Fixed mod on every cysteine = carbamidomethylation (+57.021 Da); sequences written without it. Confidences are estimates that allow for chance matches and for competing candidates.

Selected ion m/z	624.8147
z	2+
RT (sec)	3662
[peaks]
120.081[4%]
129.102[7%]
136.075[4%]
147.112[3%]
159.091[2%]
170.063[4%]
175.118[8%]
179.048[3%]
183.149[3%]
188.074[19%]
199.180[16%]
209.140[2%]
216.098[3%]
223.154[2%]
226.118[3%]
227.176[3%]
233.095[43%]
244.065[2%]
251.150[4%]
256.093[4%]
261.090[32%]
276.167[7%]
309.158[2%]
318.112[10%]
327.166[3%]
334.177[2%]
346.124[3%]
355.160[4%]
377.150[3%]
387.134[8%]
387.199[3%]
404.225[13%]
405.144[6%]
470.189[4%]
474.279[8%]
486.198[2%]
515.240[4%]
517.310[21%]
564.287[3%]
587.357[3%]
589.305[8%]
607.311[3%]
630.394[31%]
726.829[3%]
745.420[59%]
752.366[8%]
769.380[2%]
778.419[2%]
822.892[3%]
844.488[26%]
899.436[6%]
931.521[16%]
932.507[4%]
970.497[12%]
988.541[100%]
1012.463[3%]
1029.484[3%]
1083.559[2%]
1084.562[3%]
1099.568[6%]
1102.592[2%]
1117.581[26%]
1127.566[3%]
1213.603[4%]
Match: MEGSVDLLQTR (near certain)
Calculated monoisotopic mass: 1247.6180 Da; Precursor mass error: -2.5 ppm; Explained intensity: 71%; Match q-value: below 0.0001; Precursor neutral mass: 1247.615 Da; Stretches of unproven order: none
Interpreted peaks: y1 at 175.118; y2 at 276.167; y3 at 404.225; y4 at 517.310; y5 at 630.394; y6 at 745.420; y7 at 844.488; y8 at 931.521; y9 at 988.541; y10 at 1117.581; b2 at 261.090; b3 at 318.112; b4 at 405.144; y3-NH3 at 387.199; y10-H2O at 1099.568; b4-H2O at 387.134; b5-H2O at 486.198; a2 at 233.095; a4 at 377.150; int. LL-CO at 199.180; int. LL at 227.176

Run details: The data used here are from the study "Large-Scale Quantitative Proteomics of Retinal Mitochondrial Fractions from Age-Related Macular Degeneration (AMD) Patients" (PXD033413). Sample origin: Homo sapiens. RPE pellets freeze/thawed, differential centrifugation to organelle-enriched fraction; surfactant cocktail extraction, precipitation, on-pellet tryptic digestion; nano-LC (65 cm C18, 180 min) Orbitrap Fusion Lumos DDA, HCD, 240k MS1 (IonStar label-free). Recorded for this sample: material: retinal pigment epithelium, organelle-enriched fraction; clinical group: early AMD (Minnesota Grading System stage 2). The protease here was trypsin. The peptides were measured on Orbitrap Fusion Lumos.